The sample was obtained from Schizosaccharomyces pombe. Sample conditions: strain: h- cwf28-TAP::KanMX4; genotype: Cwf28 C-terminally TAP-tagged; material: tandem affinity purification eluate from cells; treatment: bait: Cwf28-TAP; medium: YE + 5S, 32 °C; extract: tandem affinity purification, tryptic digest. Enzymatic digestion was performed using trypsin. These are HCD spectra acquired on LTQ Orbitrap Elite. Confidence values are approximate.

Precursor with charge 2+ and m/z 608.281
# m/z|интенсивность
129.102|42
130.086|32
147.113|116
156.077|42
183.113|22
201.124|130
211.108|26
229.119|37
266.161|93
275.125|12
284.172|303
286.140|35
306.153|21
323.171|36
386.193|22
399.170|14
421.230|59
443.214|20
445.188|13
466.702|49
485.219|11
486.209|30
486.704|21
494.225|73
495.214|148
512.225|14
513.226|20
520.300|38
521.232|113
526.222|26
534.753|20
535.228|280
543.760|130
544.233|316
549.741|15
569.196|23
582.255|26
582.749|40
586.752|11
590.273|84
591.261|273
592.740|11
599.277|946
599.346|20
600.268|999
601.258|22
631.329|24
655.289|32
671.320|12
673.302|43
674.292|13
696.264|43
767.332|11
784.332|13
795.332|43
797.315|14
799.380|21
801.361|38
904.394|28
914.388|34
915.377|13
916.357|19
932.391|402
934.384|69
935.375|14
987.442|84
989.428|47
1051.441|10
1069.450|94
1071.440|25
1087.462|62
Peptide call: EVGMQEVHHK with a sodium ion in place of a proton (+21.982 Da) (unlocalised)
Reliability: fairly confident, 90%
Taxon: Schizosaccharomyces pombe; Neutral mass: 1214.547 Da
Peak labels: y1+ 147.113 | y2+ 284.172 | y3+ 421.230 | y4+ 520.300 | y5+ 671.320 | y6+ 799.380 | y8+ 987.442 | y8++ 494.225 | y9++ 543.760 | b2+ 229.119 | b3+ 286.140 | b6+ 696.264 | b7+ 795.332 | b8+ 932.391 | b8++ 466.702 | b9+ 1069.450 | b9++ 535.228 | y1-H2O+ 129.102 | y1-NH3+ 130.086 | y2-H2O+ 266.161 | y8-H2O++ 485.219 | y9-H2O++ 534.753 | b2-H2O+ 211.108 | b4-H2O+ 399.170 | b8-H2O+ 914.388 | b9-H2O+ 1051.441 | b9-H2O++ 526.222 | a2+ 201.124 | a7+ 767.332 | a8+ 904.394 | precursor-H2O++ 599.277 | internal HH 275.125